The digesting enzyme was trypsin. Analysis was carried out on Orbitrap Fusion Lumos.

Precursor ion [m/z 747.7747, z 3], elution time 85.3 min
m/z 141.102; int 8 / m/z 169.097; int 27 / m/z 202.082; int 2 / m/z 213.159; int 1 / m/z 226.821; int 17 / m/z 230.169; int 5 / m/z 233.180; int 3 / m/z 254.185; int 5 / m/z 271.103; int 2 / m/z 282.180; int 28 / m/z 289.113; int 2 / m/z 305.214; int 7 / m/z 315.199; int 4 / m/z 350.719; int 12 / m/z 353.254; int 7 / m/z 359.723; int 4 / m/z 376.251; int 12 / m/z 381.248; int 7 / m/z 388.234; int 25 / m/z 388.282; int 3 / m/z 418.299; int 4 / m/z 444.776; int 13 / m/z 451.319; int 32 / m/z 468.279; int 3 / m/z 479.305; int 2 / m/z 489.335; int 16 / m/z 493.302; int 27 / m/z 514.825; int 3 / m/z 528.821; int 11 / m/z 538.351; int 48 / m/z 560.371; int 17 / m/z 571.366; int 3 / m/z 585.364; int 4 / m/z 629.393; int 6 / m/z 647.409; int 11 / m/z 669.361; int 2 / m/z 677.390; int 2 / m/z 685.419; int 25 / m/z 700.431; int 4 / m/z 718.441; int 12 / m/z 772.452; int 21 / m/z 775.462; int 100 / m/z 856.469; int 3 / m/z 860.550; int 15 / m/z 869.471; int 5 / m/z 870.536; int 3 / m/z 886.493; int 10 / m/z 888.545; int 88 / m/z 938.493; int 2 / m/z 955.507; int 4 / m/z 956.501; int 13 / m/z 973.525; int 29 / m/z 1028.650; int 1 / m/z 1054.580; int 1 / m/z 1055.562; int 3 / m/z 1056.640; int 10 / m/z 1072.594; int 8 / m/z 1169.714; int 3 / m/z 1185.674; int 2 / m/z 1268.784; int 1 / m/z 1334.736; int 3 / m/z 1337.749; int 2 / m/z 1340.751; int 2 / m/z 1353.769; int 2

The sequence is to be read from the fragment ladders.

Since the precursor at m/z 747.7747 has charge 3+, its neutral mass is 2240.302 Da.

y-ion series, C-terminus onward, starting at 19.018 (water plus a proton):
y1 451.319: +432.301 = K(+304.21)
y2 538.351: +87.032 = S
y3 685.419: +147.068 = F
y4 772.452: +87.033 = S
y5 886.493: +114.041 = N
y6 973.525: +87.032 = S
y7 1072.594: +99.069 = V
y8 1185.674: +113.080 = L/I
y10 1353.769: +168.095 = possibly A + P (order not shown)
Step from the final y ion to the whole peptide (MH+): 887.54 = an open gap

b series, read from the N-terminus, starting from a proton (1.007):
b1 376.251: +375.244 = A with the terminal +304.21
b2 489.335: +113.084 = L/I
b3 560.371: +71.036 = A
b4 647.409: +87.038 = S
b5 718.441: +71.032 = A
b6 775.462: +57.021 = G
b7 888.545: +113.083 = L/I
b9 1056.640: +168.095 = possibly A + P (order not shown)
b10 1169.714: +113.074 = L/I
b11 1268.784: +99.070 = V

From these steps alone: (+304.21)-ALASAGL<168.095>LVSNSFSK(+304.21). I and L are not distinguished.

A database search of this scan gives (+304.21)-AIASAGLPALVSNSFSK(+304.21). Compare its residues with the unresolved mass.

The gap of 168.095 is PA, calculated 168.090.
Peptide mass: 2240.303 Da (calculated).

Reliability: confident, 99%
Labelled peaks: 141.102 internal PA-CO | 169.097 internal PA | 202.082 internal SN | 213.159 internal LV | 271.103 internal SNS-H2O | 282.180 internal LPA | 289.113 internal SNS | 305.214 tag ion | 376.251 b1 | 381.248 internal PALV | 451.319 y1 | 468.279 internal PALVS | 489.335 b2 | 538.351 y2 | 560.371 b3 | 629.393 b4-H2O | 647.409 b4 | 677.390 y10++ | 685.419 y3 | 700.431 b5-H2O | 718.441 b5 | 772.452 y4 | 775.462 b6 | 860.550 a7 | 869.471 y5-NH3 | 870.536 b7-H2O | 886.493 y5 | 888.545 b7 | 955.507 y6-H2O | 956.501 y6-NH3 | 973.525 y6 | 1054.580 y7-H2O | 1055.562 y7-NH3 | 1056.640 b9 | 1072.594 y7 | 1169.714 b10 | 1185.674 y8 | 1268.784 b11 | 1353.769 y10